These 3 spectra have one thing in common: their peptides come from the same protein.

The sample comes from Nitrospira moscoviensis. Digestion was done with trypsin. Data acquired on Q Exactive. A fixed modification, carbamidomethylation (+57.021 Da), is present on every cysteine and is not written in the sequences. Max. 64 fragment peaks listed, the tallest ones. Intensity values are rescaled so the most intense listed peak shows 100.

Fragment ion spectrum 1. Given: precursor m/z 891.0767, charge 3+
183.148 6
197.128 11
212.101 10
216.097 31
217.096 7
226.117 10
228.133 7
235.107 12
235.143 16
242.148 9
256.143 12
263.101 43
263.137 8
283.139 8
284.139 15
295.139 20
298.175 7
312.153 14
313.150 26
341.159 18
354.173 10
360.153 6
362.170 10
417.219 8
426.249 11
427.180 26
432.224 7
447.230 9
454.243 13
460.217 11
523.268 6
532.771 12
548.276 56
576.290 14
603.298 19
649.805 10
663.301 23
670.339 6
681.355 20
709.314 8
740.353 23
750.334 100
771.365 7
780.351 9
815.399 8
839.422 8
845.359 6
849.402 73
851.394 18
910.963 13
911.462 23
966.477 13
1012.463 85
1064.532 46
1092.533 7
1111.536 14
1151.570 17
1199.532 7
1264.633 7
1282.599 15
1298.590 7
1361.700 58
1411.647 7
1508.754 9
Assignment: FDVPWGITTDQEGNVYVSDTSNAR
P(correct): 0.99
Explained peaks: 750.334 y7, 1012.463 y9, 849.402 y8, 548.276 y5, 263.101 b2, 663.301 y6, 341.159 int(PWG), 1282.599 y12, 312.153 int(DVP), 1111.536 y10, 454.243 int(PWGI), 235.107 a2, 362.170 b3, 447.230 y4, 815.399 b7, 1411.647 y13

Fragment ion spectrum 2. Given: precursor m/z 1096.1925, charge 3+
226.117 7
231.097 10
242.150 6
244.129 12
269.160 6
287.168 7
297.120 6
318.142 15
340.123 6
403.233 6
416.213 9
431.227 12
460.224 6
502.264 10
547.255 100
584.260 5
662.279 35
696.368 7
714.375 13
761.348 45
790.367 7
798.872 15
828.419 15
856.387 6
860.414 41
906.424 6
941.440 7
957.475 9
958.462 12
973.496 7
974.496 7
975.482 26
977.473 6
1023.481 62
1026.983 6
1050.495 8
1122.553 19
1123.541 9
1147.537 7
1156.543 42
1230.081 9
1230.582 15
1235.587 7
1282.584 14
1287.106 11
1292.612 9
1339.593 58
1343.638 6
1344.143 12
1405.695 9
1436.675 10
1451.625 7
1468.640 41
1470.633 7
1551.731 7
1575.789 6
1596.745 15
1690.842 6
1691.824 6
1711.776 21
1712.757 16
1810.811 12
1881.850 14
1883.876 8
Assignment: GKTEGQLNFPYGIAVDKEGCVYVVDSGNNR
P(correct): 0.99
Explained peaks: 547.255 y5, 1023.481 y9, 1339.593 y12, 761.348 y7, 1156.543 y21++, 860.414 y8, 1468.640 y13, 662.279 y6, 975.482 b9, 1711.776 y15, 1122.553 y10, 1596.745 y14, 1230.582 y22++ 13C, 798.872 y14++, 828.419 b8, 318.142 int(PYG), 1282.584 y11, 1881.850 y17, 714.375 b7, 244.129 int(DK), 431.227 int(PYGI), 1344.143 y24++ 13C, 1810.811 y16, 958.462 b9-NH3, 1287.106 y23++, 502.264 int(PYGIA), 231.097 int(TE), 416.213 b4, 1123.541 b21-H2O++, 1405.695 b13, 1292.612 b12, 1230.081 y22++, 957.475 b9-H2O, 1235.587 b11, 1451.625 y13-NH3, 287.168 b3, 974.496 b18++, 941.440 y17++, 696.368 b7-H2O, 1147.537 y21-H2O++, 790.367 y14-NH3++, 269.160 b3-H2O, 1343.638 y24++, 856.387 y15++, 460.224 y4, 1690.842 b16, 1575.789 b15, 242.150 int(QL), 584.260 b6-NH3

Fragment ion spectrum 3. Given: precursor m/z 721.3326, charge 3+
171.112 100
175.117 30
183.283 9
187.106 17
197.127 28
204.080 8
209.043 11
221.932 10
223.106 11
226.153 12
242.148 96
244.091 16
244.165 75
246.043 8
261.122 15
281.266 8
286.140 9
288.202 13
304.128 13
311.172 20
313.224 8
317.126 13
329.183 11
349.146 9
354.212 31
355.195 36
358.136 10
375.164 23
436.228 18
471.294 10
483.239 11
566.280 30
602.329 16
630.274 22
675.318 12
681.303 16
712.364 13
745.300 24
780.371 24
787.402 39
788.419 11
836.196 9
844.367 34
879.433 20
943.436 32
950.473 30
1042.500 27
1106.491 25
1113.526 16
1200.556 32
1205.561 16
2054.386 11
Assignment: GIAVDQNDGSVYVVDM(+15.99)GNHR
P(correct): 0.99
Explained peaks: 171.112 b2, 242.148 b3, 844.367 y7, 943.436 y8, 175.117 y1, 1042.500 y9-CH4SO, 1106.491 y9, 745.300 y6, 780.371 y7-CH4SO, 630.274 y5, 879.433 y8-CH4SO, 1205.561 y10, 681.303 y6-CH4SO, 675.318 y12++, 483.239 y4, 358.136 int(DQN), 286.140 int(AVD)
Probably mixed in: AAVSYYGQMVQPK (2+, m/z 721.36): 244.165 y2, 602.329 y5, 787.402 y7, 950.473 y8, 1113.526 y9, 1200.556 y10

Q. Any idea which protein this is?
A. Putative NHL repeat protein (NITMOv2_1342, A0A0K2G9Z7).

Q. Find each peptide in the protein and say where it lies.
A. FDVPWGITTDQEGNVYVSDTSNAR (269-292), GKTEGQLNFPYGIAVDKEGCVYVVDSGNNR (404-433), GIAVDQNDGSVYVVDMGNHR (829-848).

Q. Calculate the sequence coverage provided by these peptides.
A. 7%, that is 74 of 989 residues.